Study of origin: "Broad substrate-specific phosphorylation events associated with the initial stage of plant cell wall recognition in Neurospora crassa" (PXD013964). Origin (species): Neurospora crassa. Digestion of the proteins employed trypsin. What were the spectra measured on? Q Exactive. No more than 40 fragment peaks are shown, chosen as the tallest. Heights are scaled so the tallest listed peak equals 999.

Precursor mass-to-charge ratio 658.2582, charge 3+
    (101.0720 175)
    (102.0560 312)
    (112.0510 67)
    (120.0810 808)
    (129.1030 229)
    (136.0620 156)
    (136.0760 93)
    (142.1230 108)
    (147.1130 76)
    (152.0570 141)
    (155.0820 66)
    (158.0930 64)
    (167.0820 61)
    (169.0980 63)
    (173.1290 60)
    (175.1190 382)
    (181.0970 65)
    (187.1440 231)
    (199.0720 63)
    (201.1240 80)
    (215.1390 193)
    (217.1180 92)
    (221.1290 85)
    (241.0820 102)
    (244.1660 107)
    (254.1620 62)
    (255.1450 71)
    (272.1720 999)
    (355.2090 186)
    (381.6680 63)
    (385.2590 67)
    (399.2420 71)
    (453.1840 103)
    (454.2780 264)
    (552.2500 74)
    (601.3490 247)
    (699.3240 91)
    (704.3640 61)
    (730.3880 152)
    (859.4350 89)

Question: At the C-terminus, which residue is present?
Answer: That is arginine (R).

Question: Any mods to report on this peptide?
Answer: Yes (phosphorylation on S6 and phosphorylation on T13).

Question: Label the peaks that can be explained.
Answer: 101.07 Imm-Q, 102.06 Imm-E, 120.08 Imm-F, 158.09 y1-NH3, 175.12 y1, 187.14 a2, 215.14 b2, 254.16 y2-H2O, 255.15 y2-NH3, 272.17 y2, 355.21 y3-H3PO4, 453.18 y3, 454.28 y4-H3PO4, 552.25 y4, 601.35 y5-H3PO4, 699.32 y5, 730.39 y6-H3PO4, 859.44 y7-H3PO4

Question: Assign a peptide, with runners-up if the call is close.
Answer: ITFDDS[Phospho]EQEEFVT[Phospho]PR (prob. 95%)

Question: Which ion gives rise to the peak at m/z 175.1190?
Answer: You are looking at y1 at m/z 175.1190, which corresponds to the last residue (R), charge 1+.